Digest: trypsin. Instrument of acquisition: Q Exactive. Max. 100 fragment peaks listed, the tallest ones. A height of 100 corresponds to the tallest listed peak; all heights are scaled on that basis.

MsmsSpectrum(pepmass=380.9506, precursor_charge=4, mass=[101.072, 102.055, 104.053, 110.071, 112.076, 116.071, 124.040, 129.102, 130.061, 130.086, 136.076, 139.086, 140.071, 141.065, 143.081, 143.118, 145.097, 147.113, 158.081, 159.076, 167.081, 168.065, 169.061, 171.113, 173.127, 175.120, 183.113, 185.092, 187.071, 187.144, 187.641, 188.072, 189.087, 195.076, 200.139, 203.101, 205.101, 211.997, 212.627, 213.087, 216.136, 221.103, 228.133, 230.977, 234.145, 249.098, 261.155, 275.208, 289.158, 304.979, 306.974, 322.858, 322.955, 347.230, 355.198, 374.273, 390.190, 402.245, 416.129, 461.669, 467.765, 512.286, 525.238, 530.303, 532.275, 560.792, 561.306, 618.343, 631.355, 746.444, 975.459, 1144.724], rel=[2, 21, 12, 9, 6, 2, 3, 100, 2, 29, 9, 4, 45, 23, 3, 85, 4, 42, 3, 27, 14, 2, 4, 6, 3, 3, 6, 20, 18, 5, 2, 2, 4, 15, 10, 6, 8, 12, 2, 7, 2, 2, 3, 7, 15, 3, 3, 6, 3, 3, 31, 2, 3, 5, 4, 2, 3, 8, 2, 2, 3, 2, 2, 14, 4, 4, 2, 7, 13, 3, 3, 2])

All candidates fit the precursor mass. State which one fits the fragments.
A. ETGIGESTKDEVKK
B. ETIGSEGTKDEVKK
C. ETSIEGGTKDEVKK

A, namely ETGIGESTKDEVKK.

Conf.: 0.99
Marked peaks: {"147.113": "y1", "275.208": "y2", "374.273": "y3", "187.641": "y3^2", "618.343": "y5", "746.444": "y6", "467.765": "y8^2", "532.275": "y9^2", "355.198": "y9^3", "560.792": "y10^2", "129.102": "y1-H2O", "130.086": "y1-NH3", "213.087": "b2-H2O", "102.055": "a1", "203.101": "a2"}